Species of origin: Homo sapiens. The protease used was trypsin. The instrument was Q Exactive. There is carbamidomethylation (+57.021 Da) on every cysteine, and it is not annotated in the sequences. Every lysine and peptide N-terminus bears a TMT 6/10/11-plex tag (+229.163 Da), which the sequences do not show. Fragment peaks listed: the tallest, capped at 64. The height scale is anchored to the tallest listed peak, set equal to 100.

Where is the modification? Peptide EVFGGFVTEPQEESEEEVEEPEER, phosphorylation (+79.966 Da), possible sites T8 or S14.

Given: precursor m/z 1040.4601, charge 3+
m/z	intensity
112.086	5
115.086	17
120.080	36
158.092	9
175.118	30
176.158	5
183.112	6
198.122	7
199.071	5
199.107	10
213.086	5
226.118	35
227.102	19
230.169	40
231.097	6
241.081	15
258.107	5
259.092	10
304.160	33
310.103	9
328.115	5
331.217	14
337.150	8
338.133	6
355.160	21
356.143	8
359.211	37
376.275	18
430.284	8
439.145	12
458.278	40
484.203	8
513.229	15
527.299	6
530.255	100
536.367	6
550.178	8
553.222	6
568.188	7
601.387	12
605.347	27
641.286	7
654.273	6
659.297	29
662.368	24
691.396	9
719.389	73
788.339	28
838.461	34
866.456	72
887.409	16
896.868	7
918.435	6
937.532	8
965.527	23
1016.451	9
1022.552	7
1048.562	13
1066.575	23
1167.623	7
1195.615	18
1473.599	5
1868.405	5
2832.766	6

Localized to S14: EVFGGFVTEPQEES(ph)EEEVEEPEER. Ion(s) b8 at 1066.575 and b9 at 1195.615: match for S14, no match for T8.

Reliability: almost certain
Identified fragments: 112.09 -> imm. R-NH3; 120.08 -> imm. F; 158.09 -> y1-NH3; 175.12 -> y1; 198.12 -> int PQ-CO; 199.11 -> int EP-CO; 213.09 -> int TE-H2O; 226.12 -> int PQ; 227.10 -> int EP; 230.17 -> tag ion; 231.10 -> int TE; 241.08 -> int EE-H2O; 258.11 -> int QE; 259.09 -> int EE; 304.16 -> y2; 331.22 -> a1; 337.15 -> int EPQ-H2O; 338.13 -> int EEP-H2O; 355.16 -> int EPQ; 356.14 -> int EEP; 359.21 -> b1; 430.28 -> a2; 458.28 -> b2; 484.20 -> int EPQE; 513.23 -> y4-NH3; 530.26 -> y4; 605.35 -> b3; 641.29 -> y5-H2O; 659.30 -> y5; 662.37 -> b4; 691.40 -> a5; 719.39 -> b5; 788.34 -> y6; 838.46 -> a6; 866.46 -> b6; 887.41 -> y7; 937.53 -> a7; 965.53 -> b7; 1016.45 -> y8; 1048.56 -> b8-H2O; 1066.58 -> b8; 1167.62 -> a9; 1195.62 -> b9